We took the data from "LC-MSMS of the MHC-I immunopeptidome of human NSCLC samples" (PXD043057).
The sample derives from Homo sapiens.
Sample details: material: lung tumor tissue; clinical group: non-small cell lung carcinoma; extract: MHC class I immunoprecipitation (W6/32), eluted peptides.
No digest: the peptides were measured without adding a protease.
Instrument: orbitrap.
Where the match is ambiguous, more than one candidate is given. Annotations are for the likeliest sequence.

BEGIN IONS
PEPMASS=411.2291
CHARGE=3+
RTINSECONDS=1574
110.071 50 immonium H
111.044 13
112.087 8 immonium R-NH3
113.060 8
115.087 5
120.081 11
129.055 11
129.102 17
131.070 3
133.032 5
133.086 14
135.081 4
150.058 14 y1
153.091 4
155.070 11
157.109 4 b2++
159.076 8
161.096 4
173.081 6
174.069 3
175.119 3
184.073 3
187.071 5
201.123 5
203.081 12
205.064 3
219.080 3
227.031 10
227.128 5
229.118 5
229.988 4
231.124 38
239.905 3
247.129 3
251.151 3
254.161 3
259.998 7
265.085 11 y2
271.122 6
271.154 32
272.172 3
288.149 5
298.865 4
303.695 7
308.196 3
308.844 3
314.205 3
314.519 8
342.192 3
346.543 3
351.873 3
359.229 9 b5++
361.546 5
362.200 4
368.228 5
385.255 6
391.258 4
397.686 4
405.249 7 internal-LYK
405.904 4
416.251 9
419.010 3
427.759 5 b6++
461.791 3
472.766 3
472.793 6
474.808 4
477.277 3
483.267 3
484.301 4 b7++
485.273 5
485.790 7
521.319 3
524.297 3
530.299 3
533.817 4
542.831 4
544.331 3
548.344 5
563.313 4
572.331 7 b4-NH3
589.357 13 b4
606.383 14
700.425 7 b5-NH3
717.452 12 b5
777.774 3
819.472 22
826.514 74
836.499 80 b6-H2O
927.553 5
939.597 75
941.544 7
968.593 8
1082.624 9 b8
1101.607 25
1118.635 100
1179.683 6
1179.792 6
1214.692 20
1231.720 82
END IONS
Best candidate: RRLYKHLDM [firm, 99%]
Theoretical neutral mass: 1230.6655 Da; Bonds covered: 6 of 8; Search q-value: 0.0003; Protein match: Large subunit GTPase 1 homolog (LSG1, Q9H089); Location: 650-658; Observed mass: 1230.665 Da; Stretches of unproven order: L3-Y4